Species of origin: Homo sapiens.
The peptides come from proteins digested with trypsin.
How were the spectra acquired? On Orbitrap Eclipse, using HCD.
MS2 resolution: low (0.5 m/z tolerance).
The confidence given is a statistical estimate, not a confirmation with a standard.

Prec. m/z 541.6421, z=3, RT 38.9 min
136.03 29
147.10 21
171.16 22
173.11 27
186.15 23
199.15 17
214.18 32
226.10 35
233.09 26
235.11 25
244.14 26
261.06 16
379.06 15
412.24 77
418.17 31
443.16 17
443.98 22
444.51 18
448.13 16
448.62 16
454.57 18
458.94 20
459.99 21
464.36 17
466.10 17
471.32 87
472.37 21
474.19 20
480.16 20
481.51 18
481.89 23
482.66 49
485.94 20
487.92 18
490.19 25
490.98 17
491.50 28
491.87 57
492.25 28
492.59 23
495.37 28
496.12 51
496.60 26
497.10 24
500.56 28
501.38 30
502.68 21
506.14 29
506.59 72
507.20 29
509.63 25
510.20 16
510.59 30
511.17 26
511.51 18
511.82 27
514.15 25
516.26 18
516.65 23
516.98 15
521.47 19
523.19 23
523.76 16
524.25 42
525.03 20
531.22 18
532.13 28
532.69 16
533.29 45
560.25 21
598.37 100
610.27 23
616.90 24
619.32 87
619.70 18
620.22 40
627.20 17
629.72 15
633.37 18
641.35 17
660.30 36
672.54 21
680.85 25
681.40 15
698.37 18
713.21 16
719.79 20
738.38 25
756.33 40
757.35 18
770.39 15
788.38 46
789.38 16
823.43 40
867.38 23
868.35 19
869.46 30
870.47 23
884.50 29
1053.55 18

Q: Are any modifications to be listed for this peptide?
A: Modifications to report: none.

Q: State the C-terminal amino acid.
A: Lysine, written K.

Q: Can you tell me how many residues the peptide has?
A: Residues: 14.

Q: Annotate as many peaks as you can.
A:
147.10	y1 +K
471.32	y4 +PAR
641.35	y6 +AV
738.38	y7 +P
418.17	y8²⁺ +P
482.66	y9²⁺ +Q
560.25	y10²⁺ +R
680.85	y12²⁺ +QL
660.30	b5
788.38	b6 +Q
443.16	b7²⁺ +P
491.87	b8²⁺ +P
1053.55	b9 +A
770.39	b6-H2O
235.11	a2
472.37	y4 13C
789.38	b6 13C

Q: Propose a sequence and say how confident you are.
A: {"DFQLRQPPAVPARK": "very strong"}

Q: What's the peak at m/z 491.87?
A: m/z 491.87 is assigned as b8²⁺, that is, the first 8 residues (DFQLRQPP), charge 2+.

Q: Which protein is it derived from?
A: Disabled homolog 2 (DAB2, P98082), residues 657 to 670.